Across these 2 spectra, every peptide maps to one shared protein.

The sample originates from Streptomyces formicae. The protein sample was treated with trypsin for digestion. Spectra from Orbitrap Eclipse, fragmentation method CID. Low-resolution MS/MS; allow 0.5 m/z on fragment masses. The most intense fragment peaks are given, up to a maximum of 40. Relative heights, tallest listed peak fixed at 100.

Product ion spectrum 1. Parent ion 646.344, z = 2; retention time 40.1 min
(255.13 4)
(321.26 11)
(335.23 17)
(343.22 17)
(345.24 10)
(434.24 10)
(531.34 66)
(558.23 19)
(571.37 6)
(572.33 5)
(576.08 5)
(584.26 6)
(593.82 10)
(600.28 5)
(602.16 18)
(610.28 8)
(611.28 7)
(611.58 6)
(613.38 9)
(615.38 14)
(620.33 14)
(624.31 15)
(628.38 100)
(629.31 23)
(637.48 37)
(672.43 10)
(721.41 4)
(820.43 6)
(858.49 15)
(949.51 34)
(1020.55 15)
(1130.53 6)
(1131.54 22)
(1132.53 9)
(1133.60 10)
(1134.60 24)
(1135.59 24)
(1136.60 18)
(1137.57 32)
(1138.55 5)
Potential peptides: {"[TMTpro]-EGETVEAPR": "99%"}
Annotated peaks:
343.22	y3
571.37	y5
672.43	y6
858.49	y8
434.24	b1
620.33	b3
721.41	b4
820.43	b5
949.51	b6
1020.55	b7
255.13	y2-NH3
637.48	parent-H2O^2

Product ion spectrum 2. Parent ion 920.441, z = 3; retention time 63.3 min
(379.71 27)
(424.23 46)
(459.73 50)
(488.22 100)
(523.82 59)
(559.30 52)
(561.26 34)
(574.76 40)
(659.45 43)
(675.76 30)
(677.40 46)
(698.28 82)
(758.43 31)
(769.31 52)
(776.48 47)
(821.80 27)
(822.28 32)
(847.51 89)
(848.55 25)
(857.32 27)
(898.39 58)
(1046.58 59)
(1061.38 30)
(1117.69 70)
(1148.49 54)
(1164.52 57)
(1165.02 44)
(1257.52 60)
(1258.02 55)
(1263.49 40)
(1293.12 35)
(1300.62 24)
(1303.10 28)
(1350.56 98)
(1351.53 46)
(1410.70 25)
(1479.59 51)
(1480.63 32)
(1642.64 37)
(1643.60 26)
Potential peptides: {"[TMTpro]-ALTSVAAGAAYESDSYEAHEGEAR": "99%"}
Annotated peaks:
561.26	y5
698.28	y6
769.31	y7
898.39	y8
1061.38	y9
1148.49	y10
574.76	y10^2
1263.49	y11
1350.56	y12
675.76	y12^2
1479.59	y13
1642.64	y14
822.28	y14^2
857.32	y15^2
677.40	b4
776.48	b5
847.51	b6
1046.58	b9
1117.69	b10
1164.52	b20^2
1257.52	b22^2
1293.12	b23^2
758.43	b5-H2O
379.71	b5-H2O^2
848.55	b6 isotope
1351.53	y12 isotope
1480.63	y13 isotope
1643.60	y14 isotope

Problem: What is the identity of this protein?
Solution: Uncharacterized protein (KY5_2708c, A0A291Q881).

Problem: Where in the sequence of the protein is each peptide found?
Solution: ALTSVAAGAAYESDSYEAHEGEAR (17-40), EGETVEAPR (44-52).

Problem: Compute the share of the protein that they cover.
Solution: The peptides include 33 of the 162 residues of the protein (20%).